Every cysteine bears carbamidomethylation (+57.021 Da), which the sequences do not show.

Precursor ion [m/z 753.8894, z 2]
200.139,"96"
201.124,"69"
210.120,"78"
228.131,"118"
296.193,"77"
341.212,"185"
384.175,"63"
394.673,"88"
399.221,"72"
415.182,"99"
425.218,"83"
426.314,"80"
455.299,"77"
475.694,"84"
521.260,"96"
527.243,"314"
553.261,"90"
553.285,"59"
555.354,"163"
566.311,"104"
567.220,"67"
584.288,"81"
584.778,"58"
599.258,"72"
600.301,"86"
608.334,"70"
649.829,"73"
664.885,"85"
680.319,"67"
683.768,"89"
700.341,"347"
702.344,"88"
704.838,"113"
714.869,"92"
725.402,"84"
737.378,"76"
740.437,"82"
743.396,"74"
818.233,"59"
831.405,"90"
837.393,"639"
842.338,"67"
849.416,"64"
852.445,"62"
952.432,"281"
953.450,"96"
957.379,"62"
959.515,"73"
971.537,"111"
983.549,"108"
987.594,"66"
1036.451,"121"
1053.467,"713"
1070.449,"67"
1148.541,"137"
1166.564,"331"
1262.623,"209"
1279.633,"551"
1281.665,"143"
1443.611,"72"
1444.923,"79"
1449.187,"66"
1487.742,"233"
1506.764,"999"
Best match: NILLTDHFQYSR, 99%
Modified residues: none | Monoisotopic mass: 1505.7627 Da | Mass error: +1.0 ppm | Cleavages seen: 7 of 11 | Species: Mus musculus | Observed mass: 1505.764 Da | Stretches of unproven order: N1-I2, F8-Q9, Y10-R12
What each peak is:
ion	m/z
a2	200.139
b2-H2O	210.120
b2	228.131
b3	341.212
y3	425.218
y8^2+	527.243
b5	555.354
y5	700.341
y6	837.393
y7	952.432
y8-NH3	1036.451
y8	1053.467
y9-H2O	1148.541
y9	1166.564
y10-NH3	1262.623
y10	1279.633
p	1506.764

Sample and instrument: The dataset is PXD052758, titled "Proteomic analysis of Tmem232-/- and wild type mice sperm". The sample analysed here came from Mus musculus. Sample details: material: sperm from caudal epididymis; time: 8 weeks old; multiplexed genotypes: Tmem232 knockout and wild type. Peptides were produced with trypsin as the protease. These spectra were measured on timsTOF Pro. The peak lists were processed by MaxQuant, which moves fragments of known charge to their 1+ m/z.